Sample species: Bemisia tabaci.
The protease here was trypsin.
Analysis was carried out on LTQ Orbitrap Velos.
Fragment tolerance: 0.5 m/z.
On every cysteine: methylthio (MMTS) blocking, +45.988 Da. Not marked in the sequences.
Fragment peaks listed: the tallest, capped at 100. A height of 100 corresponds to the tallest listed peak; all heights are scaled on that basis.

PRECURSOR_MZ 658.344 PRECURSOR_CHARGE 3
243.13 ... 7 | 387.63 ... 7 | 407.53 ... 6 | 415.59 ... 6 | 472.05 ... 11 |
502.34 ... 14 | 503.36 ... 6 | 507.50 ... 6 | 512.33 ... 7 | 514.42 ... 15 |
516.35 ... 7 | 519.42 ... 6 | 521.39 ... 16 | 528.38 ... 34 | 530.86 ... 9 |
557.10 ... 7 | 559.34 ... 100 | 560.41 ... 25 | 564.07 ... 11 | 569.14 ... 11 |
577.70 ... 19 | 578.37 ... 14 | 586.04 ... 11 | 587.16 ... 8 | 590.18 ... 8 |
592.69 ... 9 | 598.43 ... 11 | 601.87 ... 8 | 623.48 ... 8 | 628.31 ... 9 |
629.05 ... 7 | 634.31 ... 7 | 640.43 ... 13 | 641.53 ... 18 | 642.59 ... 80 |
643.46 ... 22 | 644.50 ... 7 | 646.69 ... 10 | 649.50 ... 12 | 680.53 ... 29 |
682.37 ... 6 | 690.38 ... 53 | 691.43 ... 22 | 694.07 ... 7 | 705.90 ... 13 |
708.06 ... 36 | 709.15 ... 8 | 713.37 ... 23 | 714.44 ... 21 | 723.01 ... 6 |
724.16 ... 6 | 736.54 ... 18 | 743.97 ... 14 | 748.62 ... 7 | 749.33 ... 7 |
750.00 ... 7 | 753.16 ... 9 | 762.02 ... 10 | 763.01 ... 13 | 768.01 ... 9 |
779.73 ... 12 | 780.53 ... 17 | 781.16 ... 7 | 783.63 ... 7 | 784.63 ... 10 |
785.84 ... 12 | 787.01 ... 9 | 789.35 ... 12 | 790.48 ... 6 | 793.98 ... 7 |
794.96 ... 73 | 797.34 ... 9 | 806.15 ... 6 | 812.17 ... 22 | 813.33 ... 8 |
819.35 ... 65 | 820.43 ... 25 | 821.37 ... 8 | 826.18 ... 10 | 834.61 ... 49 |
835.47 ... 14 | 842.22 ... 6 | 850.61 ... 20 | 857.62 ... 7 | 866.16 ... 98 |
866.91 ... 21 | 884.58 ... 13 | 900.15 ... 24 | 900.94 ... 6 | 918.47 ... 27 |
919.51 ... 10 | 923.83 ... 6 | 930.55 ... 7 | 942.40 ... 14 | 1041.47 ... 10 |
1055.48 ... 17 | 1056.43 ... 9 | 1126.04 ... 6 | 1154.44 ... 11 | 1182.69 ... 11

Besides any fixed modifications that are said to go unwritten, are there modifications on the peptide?
No reportable modification.

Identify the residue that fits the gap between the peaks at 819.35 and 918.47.
Subtraction gives 99.12, which matches the residue mass of valine (V) (99.07).

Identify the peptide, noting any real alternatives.
IEYGTHQILVEMGDLVR, near certain, 99%

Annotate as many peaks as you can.
243.13 b2 | 472.05 b8++ | 502.34 y4 | 503.36 y4 iso1 | 516.35 y9++ | 528.38 b9++ | 559.34 y5 | 560.41 y5 iso1 | 577.70 b10++ or y15+++ | 642.59 b11++ | 690.38 y6 | 691.43 y6 iso1 | 708.06 b12++ | 736.54 b13++ | 784.63 y14++ | 793.98 b14++ | 819.35 y7 | 820.43 y7 iso1 | 850.61 b15++ | 866.16 y15++ | 900.15 b16++ | 918.47 y8 | 919.51 y8 iso1 | 930.55 y16++ | 942.40 b8 | 1055.48 b9 | 1056.43 b9 iso1

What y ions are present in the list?
y4, y5, y6, y7, y8, y9, y14, y15 and y16.